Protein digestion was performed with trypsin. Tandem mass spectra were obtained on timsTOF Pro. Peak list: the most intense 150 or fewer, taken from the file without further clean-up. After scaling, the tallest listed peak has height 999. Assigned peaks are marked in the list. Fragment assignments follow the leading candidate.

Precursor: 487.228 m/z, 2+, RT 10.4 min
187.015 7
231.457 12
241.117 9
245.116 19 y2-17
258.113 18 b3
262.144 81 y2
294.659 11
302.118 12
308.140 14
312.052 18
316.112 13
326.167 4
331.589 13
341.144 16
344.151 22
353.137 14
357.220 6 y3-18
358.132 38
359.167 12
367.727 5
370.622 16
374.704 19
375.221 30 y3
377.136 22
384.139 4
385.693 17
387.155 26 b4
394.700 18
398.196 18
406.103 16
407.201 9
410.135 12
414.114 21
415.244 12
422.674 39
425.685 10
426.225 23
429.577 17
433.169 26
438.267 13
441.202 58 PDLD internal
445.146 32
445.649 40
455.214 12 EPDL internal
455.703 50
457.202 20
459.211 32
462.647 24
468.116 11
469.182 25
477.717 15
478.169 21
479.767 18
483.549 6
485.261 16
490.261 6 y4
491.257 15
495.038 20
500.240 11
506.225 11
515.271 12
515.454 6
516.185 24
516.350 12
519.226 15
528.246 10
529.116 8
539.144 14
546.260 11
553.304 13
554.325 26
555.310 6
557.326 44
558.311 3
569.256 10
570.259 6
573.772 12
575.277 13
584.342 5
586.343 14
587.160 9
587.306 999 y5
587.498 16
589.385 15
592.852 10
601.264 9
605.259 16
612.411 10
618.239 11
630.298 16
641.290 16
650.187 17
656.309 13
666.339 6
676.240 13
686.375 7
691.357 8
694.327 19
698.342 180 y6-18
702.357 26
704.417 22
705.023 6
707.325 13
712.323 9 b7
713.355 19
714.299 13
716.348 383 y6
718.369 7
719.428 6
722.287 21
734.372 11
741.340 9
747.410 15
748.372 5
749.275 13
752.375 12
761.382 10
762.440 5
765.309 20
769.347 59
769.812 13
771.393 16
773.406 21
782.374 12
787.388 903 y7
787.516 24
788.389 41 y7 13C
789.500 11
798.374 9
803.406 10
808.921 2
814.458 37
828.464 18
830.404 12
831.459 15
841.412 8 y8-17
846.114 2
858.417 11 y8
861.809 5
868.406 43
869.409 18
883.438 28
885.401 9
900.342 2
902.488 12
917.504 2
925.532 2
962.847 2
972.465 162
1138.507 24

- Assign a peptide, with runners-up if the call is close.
  - DAAEPDLDK, probability 0.98

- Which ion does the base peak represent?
  m/z 587.306 = y5; the last 5 residues (PDLDK), charge 1+.

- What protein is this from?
  Secreted protein (AM587_10004158, W2K8J4), residues 116 to 124.

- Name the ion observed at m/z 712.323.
  The signal at m/z 712.323 is annotated b7: the first 7 residues (DAAEPDL), charge 1+.

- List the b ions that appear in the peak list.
  b3, b4 and b7.